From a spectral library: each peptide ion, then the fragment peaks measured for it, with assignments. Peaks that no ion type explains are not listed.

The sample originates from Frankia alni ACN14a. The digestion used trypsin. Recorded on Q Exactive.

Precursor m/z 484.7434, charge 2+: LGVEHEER
peak 855.40 279 = y7, peak 798.38 105 = y6, peak 699.31 498 = y5, peak 681.29 96 = y5-H2O,
peak 570.26 560 = y4, peak 475.74 96 = parent-H2O²⁺, peak 433.21 267 = y3, peak 428.20 1000 = y7²⁺,
peak 419.19 35 = y7-H2O²⁺, peak 399.69 276 = y6²⁺, peak 350.16 171 = y5²⁺, peak 341.15 331 = y5-H2O²⁺,
peak 304.16 291 = y2, peak 285.63 327 = y4²⁺, peak 270.18 93 = b3, peak 267.11 57 = internal-EH,
peak 249.10 55 = internal-EH-H2O, peak 175.12 432 = y1, peak 171.11 261 = b2, peak 157.10 100 = internal-GV,
peak 143.12 99 = a2, peak 129.10 229 = internal-GV-CO, peak 112.09 63 = immonium R-NH3, peak 110.07 139 = immonium H,
peak 86.10 648 = immonium L/I, peak 72.08 624 = immonium V
Conf.: very high